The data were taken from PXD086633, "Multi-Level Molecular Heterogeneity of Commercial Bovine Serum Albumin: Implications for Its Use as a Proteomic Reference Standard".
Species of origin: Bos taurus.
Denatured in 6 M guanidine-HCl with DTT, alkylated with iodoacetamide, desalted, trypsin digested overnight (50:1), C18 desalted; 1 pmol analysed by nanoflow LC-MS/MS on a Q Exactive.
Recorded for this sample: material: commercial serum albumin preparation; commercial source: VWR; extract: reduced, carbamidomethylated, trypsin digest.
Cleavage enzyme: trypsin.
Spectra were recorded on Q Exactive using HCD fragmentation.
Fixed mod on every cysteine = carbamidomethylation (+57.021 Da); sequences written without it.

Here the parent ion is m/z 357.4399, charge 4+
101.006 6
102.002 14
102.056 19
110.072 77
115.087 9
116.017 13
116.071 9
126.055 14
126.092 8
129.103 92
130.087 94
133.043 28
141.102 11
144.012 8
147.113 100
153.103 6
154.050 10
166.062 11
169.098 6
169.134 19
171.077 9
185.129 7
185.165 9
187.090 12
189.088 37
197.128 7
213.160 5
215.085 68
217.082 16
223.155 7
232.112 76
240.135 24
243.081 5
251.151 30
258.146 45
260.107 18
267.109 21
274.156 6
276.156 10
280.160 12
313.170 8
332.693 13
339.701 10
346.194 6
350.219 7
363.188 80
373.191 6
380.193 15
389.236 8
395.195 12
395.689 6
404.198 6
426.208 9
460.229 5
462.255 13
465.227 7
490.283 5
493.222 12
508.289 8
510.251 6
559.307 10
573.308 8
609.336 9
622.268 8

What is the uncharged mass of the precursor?
It is 1425.730 Da, since (m/z − 1.00728) × 4 gives that value.

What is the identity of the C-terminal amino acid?
Lysine, written K.

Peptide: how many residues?
12 residues long.

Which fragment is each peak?
147.113 y1+; 276.156 y2+; 363.188 y3+; 462.255 y4+; 559.307 y5+; 280.160 y5++; 260.107 b2+; 373.191 b3+; 510.251 b4+; 129.103 y1-H2O+; 130.087 y1-NH3+; 258.146 y2-H2O+; 426.208 b7-NH3++; 133.043 a1+; 232.112 a2+; 169.134 PV-CO internal; 185.165 VL-CO internal; 189.088 SE-CO internal; 197.128 PV internal; 213.160 VL internal; 217.082 SE internal; 223.155 LH-CO internal; 251.151 LH internal; 267.109 HE internal; 350.219 VLH internal; 380.193 LHE internal; 508.289 LHEK internal; 102.056 immonium E; 110.072 immonium H

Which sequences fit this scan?
1. CVLHEKTPVSEK (99%)

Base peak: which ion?
At m/z 147.113: y1+, corresponding to the last residue (K), charge 1+.

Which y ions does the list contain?
y1, y2, y3, y4 and y5.

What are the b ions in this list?
b2, b3 and b4.

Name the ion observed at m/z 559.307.
The peak at m/z 559.307 belongs to y5+, i.e. the last 5 residues (PVSEK), charge 1+.